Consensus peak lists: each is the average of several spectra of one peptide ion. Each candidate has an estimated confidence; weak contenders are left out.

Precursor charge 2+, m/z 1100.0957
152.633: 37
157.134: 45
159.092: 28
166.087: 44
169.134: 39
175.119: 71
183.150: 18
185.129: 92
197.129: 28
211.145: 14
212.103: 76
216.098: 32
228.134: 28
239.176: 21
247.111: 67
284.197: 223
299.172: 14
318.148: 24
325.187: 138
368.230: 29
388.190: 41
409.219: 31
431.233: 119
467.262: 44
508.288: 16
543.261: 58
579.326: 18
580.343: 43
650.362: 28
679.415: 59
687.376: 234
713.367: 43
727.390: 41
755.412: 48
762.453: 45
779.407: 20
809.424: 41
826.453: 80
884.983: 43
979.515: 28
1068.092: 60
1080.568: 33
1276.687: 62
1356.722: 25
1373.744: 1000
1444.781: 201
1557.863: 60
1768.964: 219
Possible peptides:
#1 AIVM[Oxidation]PNLAPPVTTVEAAVAYR (99%)
Modified residues: oxidation on M4
Elemental formula: C99H163N25O29S
Calculated mass: 2198.1769 Da
Share of listed intensity explained: 85%
Cleavages seen: 15 of 20
Source protein: Dihydroorotase (pyrC, P05020)
Protein positions: 40-60
Protein's organism: Escherichia coli
Order not fixed by the main ion series: A1-I2, P5-N6, P10-V11, T13-V14, A19-Y20
Fragment assignments:
* 157.134 = a2
* 169.134 = internal PV-CO
* 175.119 = y1
* 185.129 = b2
* 197.129 = internal PV
* 212.103 = internal PN
* 228.134 = internal NL
* 247.111 = internal VM[Oxidation]
* 284.197 = b3
* 299.172 = internal NLA
* 325.187 = internal PNL
* 409.219 = y3
* 431.233 = b4
* 508.288 = y4
* 579.326 = y5
* 650.362 = y6
* 687.376 = y13++
* 755.412 = b7
* 762.453 = b8-CH4SO
* 779.407 = y7
* 809.424 = b8-NH3
* 826.453 = b8
* 884.983 = y17++
* 979.515 = y9
* 1068.092 = parent-CH4SO++
* 1080.568 = y10
* 1276.687 = y12
* 1356.722 = y13-NH3
* 1373.744 = y13
* 1444.781 = y14
* 1557.863 = y15
* 1768.964 = y17

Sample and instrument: The sample under study is from Escherichia coli. Fragmentation was done with HCD.